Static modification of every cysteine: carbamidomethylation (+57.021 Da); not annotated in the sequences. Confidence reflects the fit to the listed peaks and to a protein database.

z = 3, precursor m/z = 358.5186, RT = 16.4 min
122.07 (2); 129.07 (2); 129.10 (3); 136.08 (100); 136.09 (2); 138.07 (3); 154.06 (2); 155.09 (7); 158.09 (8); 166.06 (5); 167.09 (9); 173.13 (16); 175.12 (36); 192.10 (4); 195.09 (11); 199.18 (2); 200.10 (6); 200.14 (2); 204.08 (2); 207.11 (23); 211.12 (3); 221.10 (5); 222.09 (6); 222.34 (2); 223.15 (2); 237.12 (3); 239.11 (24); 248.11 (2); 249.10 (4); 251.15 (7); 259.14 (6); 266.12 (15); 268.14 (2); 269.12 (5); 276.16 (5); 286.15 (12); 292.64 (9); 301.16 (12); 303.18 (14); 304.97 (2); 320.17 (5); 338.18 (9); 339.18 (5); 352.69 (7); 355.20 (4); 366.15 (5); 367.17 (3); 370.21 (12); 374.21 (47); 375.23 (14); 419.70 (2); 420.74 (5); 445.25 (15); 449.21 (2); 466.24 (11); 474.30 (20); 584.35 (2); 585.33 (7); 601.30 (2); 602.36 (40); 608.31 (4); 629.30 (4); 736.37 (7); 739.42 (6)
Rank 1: SLHQYAAQR
Reliability: 99%
Modifications: none
Precursor mass error: -6.9 ppm
From protein: Dymeclin (Dym, Q8CHY3)
Protein positions: 476-484
Organism: Mus musculus
Neutral mass: 1072.534 Da
Stretches of unproven order: S1-H3
Peak identities: Imm-Y (136.08); y1-NH3 (158.09); a2 (173.13); y1 (175.12); int AQ (200.10); int LH-CO (223.15); int LH (251.15); int HQ (266.12); y2-NH3 (286.15); y2 (303.18); b3-H2O (320.17); b3 (338.18); y3 (374.21); y4 (445.25); b4-NH3 (449.21); b4 (466.24); y5 (608.31); b5 (629.30); y6 (736.37)
Apparently also in the isolation window: AYTHQVVTR/3 at m/z 358.86, with y2 (276.16); y3 (375.23); y4 (474.30); y5 (602.36); y6 (739.42)

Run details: Taxon: Mus musculus. Recorded for this sample: material: male germ cells; fraction: fraction 3. Protein cleavage by trypsin. These are HCD spectra acquired on Q Exactive HF.